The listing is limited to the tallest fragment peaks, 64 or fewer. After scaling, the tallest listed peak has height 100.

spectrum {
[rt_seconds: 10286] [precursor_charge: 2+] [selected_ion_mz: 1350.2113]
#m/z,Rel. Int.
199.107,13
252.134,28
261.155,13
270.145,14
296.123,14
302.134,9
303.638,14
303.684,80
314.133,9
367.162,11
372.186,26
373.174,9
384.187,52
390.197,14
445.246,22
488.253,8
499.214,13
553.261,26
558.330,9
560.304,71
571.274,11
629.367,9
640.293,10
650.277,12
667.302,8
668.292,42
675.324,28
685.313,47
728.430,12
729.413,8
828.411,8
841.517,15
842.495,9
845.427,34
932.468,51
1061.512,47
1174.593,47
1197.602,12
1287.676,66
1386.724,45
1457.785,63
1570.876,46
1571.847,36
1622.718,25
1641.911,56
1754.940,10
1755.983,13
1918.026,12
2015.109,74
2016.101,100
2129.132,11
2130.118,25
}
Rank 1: SVDPTANPYLALAVLLESGLDGIENK
P(correct): 99%
Competing matches: -
Mods: none; Backbone bonds with an ion: 17 of 25; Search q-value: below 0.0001; Protein's organism: Streptococcus mutans; Order not shown by the fragments: S1-D3, P4-A6, Y9-L10, G19-L20, G22-I23, N25-K26
Ions assigned:
  199.107 PT internal
  252.134 PTA-H2O internal
  261.155 y2
  270.145 PTA internal
  296.123 DPT-H2O internal
  302.134 b3
  314.133 DPT internal
  372.186 y3-H2O
  373.174 y3-NH3
  384.187 PTAN internal
  390.197 y3
  445.246 PYLA internal
  488.253 NPYL internal
  553.261 b6-H2O
  558.330 PYLAL internal
  560.304 y5
  571.274 b6
  629.367 PYLALA internal
  667.302 b7-H2O
  668.292 b7-NH3
  675.324 y6
  685.313 b7
  828.411 y8-NH3
  845.427 y8
  932.468 y9
  1061.512 y10
  1174.593 y11
  1287.676 y12
  1386.724 y13
  1457.785 y14
  1570.876 y15
  1641.911 y16
  1918.026 y18
  2015.109 y19
  2016.101 y19 13C
  2129.132 y20
  2130.118 y20 13C

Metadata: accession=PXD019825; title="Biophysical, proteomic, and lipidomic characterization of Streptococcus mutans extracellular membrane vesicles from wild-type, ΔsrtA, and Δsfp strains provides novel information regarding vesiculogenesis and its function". The sample was prepared from Streptococcus mutans serotype C. Sample conditions: material: cytoplasmic membrane; medium: Terleckyj defined medium; genotype: wild type. Enzymatic digestion was performed using trypsin. Which instrument? Q Exactive HF.